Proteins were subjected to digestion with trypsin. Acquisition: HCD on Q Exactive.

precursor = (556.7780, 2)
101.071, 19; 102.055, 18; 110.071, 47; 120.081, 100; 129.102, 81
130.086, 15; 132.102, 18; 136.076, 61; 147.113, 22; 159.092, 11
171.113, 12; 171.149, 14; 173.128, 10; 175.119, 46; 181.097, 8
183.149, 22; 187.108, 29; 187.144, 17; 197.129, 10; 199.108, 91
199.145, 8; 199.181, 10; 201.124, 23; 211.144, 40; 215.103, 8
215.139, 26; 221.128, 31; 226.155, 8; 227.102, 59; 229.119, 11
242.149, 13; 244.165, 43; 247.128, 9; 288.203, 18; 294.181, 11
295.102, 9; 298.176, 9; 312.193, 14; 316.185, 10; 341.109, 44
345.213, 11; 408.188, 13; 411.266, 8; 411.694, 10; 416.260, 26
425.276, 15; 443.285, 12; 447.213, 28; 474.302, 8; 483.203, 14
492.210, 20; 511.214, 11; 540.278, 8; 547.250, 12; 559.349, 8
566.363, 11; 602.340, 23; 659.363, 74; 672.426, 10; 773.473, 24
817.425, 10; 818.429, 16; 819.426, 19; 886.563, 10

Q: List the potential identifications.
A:
- [-17.0265]-QGGDLGWQIR (confidence 99%)

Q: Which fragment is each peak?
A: 175.119 -> y1, 288.203 -> y2, 416.260 -> y3, 602.340 -> y4, 659.363 -> y5, 341.109 -> b4, 511.214 -> b6, 101.071 -> imm Q, 159.092 -> imm W